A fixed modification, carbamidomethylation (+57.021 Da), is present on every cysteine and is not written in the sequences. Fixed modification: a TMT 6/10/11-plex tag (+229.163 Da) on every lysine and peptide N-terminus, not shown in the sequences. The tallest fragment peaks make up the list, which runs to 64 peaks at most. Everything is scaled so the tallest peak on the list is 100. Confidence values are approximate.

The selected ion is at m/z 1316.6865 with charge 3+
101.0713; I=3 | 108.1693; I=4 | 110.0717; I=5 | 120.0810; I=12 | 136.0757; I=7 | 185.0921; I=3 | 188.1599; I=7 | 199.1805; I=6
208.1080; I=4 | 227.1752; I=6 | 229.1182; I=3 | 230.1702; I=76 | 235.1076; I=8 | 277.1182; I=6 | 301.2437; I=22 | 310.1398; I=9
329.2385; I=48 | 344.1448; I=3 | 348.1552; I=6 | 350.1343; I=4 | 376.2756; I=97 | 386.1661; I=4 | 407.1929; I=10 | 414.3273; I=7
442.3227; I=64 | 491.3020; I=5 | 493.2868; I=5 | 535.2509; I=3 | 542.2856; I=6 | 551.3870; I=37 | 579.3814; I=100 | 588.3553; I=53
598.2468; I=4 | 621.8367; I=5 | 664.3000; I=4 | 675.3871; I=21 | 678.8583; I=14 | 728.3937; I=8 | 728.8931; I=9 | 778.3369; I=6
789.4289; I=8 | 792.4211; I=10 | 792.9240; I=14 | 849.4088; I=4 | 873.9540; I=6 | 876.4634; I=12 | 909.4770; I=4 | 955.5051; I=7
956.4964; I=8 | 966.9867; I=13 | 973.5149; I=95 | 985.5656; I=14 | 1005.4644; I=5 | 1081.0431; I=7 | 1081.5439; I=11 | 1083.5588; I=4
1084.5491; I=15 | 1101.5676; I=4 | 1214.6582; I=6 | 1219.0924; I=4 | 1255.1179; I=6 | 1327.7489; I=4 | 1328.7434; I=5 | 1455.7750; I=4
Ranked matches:
* VLHPPPDQENVQYADLDFEAILLQPSNSPDK (very strong, 99%)
Calculated mass: 3947.0358 Da | Error: +0.5 ppm | Intensity explained: 96% | Bonds covered: 23 of 30 | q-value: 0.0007 | Source protein: Acylamino-acid-releasing enzyme (Apeh, Q8R146) | Precursor neutral mass: 3947.038 Da | Residues whose order the peaks leave open: P4-D7, Q8-E9, L16-D17, F18-E19, A20-I21
Peak annotations: 376.28: y1, 491.30: y2, 588.36: y3, 675.39: y4, 789.43: y5, 876.46: y6, 973.51: y7, 1101.57: y8, 1214.66: y9, 1327.75: y10, 329.24: b1, 442.32: b2, 579.38: b3, 985.57: b7, 493.29: b7^2, 621.84: b9^2, 678.86: b10^2, 1455.78: b11, 728.39: b11^2, 792.42: b12^2, 873.95: b13^2, 909.48: b14^2, 966.99: b15^2, 1081.04: b17^2, 1219.09: b19^2, 955.51: y7-H2O, 956.50: y7-NH3, 1083.56: y8-H2O, 1084.55: y8-NH3, 542.29: y8-H2O^2, 301.24: a1, 414.33: a2, 551.39: a3, 185.09: int. PS, 199.18: int. IL-CO, 227.18: int. IL, 229.12: int. DL, 235.11: int. YA, 277.12: int. FE, 310.14: int. PPD, 344.14: int. DLD, 348.16: int. FEA, 350.13: int. YAD, 386.17: int. PSNS, 407.19: int. PPPD, 535.25: int. PPPDQ, 598.25: int. PSNSPD, 101.07: immonium Q, 110.07: immonium H, 120.08: immonium F, 136.08: immonium Y, 230.17: intact tag, 728.89: b11^2+i, 792.92: b12^2+i, 1081.54: b17^2+i, 1328.74: y10+i

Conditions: The sample was obtained from Mus musculus. Digest: trypsin. Fragmentation by HCD; spectra measured on Q Exactive.